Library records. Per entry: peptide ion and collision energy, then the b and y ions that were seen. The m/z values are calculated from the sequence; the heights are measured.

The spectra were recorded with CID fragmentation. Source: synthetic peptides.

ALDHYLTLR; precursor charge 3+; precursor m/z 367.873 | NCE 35
185.128/10(b2) 288.203/2(y2) 333.203/1(y5++) 357.184/3(b6++) 389.251/9(y3)
401.732/1(y6++) 459.246/100(y7++) 502.335/1(y4) 515.788/10(y8++) 600.278/1(b5)
665.398/1(y5)

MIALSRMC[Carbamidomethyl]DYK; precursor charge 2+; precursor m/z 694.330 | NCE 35
245.132/2(b2) 310.176/35(y2) 316.169/3(b3) 425.203/2(y3) 536.749/2(y8++)
572.268/10(y9++) 585.234/2(y4) 628.810/4(y10++) 672.386/6(b6) 716.274/2(y5)
803.427/2(b7) 872.375/2(y6) 959.407/7(y7) 963.457/3(b8) 1072.491/3(y8)
1078.484/100(b9) 1143.529/9(y9) 1241.548/9(b10)

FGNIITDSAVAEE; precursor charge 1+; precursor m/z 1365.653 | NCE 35
447.209/4(y4) 545.308/16(b5) 605.278/4(y6) 646.356/8(b6) 720.305/4(y7)
761.383/28(b7) 821.352/24(y8) 848.415/12(b8) 919.452/56(b9) 934.436/12(y9)
1018.520/100(b10) 1089.557/56(b11) 1218.585/48(y12)

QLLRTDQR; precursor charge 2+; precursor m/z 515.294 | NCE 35
175.119/18(y1) 242.150/5(b2) 303.178/73(y2) 364.208/9(b6++) 428.238/4(b7++)
451.264/4(y7++) 727.410/100(b6) 855.468/32(b7)

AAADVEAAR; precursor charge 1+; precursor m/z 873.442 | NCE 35
317.193/14(y3) 329.146/2(b4) 428.214/2(b5) 446.236/2(y4) 545.304/100(y5)
557.257/5(b6) 628.294/6(b7) 660.331/4(y6) 699.331/3(b8) 731.368/3(y7)
802.405/1(y8)

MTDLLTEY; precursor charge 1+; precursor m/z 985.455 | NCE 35
348.122/6(b3) 412.171/3(y3) 461.206/8(b4) 525.255/7(y4) 574.291/42(b5)
638.340/4(y5) 675.338/25(b6) 753.367/3(y6) 804.381/100(b7) 854.414/1(y7)

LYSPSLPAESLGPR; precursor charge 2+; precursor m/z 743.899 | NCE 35
272.172/2(y2) 277.155/5(b2) 329.193/3(y3) 364.187/9(b3) 365.198/2(y7++)
413.725/3(y8++) 442.277/2(y4) 461.239/1(b4) 470.267/4(y9++) 513.783/1(y10++)
529.309/5(y5) 548.271/4(b5) 562.309/66(y11++) 605.825/83(y12++) 658.352/6(y6)
661.356/36(b6) 687.357/5(y13++) 729.389/6(y7) 826.442/100(y8) 829.445/3(b8)
939.526/7(y9) 958.488/3(b9) 1026.558/4(y10) 1045.520/1(b10) 1123.611/28(y11)
1158.604/3(b11) 1210.643/13(y12) 1215.626/2(b12)

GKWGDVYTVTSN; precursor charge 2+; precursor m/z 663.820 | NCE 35
220.093/19(y2) 321.140/48(y3) 322.164/5(b6++) 372.203/4(b3) 420.209/18(y4)
429.224/7(b4) 503.753/5(b9++) 521.257/51(y5) 544.251/12(b5) 554.277/4(b10++)
597.793/19(b11++) 635.309/4(y11++) 643.320/73(b6) 684.320/54(y6) 783.388/6(y7)
806.383/70(b7) 898.415/3(y8) 907.431/22(b8) 955.437/3(y9) 1006.499/100(b9)
1107.547/41(b10) 1141.516/17(y10) 1194.579/22(b11)

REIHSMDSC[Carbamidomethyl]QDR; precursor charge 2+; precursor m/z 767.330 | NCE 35
286.151/2(b2) 399.235/2(b3) 536.294/5(b4) 568.216/3(y9++) 578.235/2(y4)
623.326/4(b5) 665.267/100(y5) 680.274/6(b11++) 689.280/2(y11++) 754.366/3(b6)
780.294/3(y6) 869.393/83(b7) 911.335/3(y7) 956.425/2(b8) 998.367/6(y8)
1135.426/4(y9) 1244.515/2(b10) 1248.510/4(y10) 1359.542/28(b11) 1377.552/5(y11)

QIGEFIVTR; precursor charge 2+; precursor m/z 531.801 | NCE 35
175.119/5(y1) 242.150/10(b2) 276.167/44(y2) 299.171/1(b3) 318.197/3(y5++)
375.235/100(y3) 411.229/38(y7++) 428.214/5(b4) 467.771/2(y8++) 488.319/48(y4)
575.282/2(b5) 635.388/89(y5) 688.366/4(b6) 764.430/3(y6) 787.435/5(b7)
821.452/60(y7) 888.483/2(b8) 934.536/1(y8)

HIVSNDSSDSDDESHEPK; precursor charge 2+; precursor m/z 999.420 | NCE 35
350.219/11(b3) 373.208/3(y3) 437.251/6(b4) 510.267/3(y4) 551.294/9(b5)
597.299/21(y5) 666.321/45(b6) 724.276/2(y13++) 726.342/40(y6) 753.353/9(b7)
781.298/1(y14++) 813.319/8(b15++) 824.814/12(y15++) 840.385/8(b8) 841.369/42(y7)
874.348/54(y16++) 877.840/89(b16++) 926.367/6(b17++) 930.890/26(y17++) 955.412/69(b9)
956.396/17(y8) 1042.444/7(b10) 1043.428/73(y9) 1157.471/50(b11) 1158.455/21(y10)
1245.487/17(y11) 1272.497/46(b12) 1332.519/78(y12) 1401.540/27(b13) 1447.546/15(y13)
1488.572/10(b14) 1561.589/16(y14) 1625.631/14(b15) 1648.620/58(y15) 1747.689/100(y16)
1754.674/53(b16) 1860.773/2(y17)

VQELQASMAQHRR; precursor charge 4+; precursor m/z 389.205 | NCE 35
175.119/1(y1) 228.134/6(b2) 266.810/1(y6+++) 295.821/12(y7+++) 319.500/11(y8+++)
334.191/10(y5++) 357.177/7(b3) 399.711/21(y6++) 443.227/50(y7++) 460.566/1(b12+++)
468.279/1(y3) 470.261/25(b4) 478.746/100(y8++) 485.581/3(y12+++) 542.775/1(y9++)
598.320/11(b5) 599.317/3(y10++) 669.357/3(b6)

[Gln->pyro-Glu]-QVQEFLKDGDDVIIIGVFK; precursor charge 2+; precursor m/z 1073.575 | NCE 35
339.166/14(b3) 393.250/3(y3) 450.271/26(y4) 468.209/43(b4) 502.313/3(y9++)
514.756/1(b9++) 563.355/27(y5) 588.337/1(y11++) 615.277/100(b5) 629.783/2(b11++)
676.439/21(y6) 679.317/13(b12++) 709.898/10(y13++) 728.361/10(b6) 735.859/20(b13++)
766.440/3(y14++) 789.523/12(y7) 792.401/11(b14++) 839.974/21(y15++) 848.943/5(b15++)
856.456/12(b7) 877.454/5(b16++) 888.592/21(y8) 904.496/7(y16++) 968.525/5(y17++)
971.483/31(b8) 1003.619/31(y9) 1028.505/4(b9) 1118.646/6(y10) 1143.532/26(b10)
1175.667/38(y11) 1258.559/25(b11) 1290.694/68(y12) 1357.627/15(b12) 1418.789/41(y13)
1470.711/18(b13) 1531.873/67(y14) 1583.795/10(b14) 1678.941/5(y15) 1696.879/9(b15)
1753.901/2(b16) 1852.969/5(b17) 2000.037/1(b18)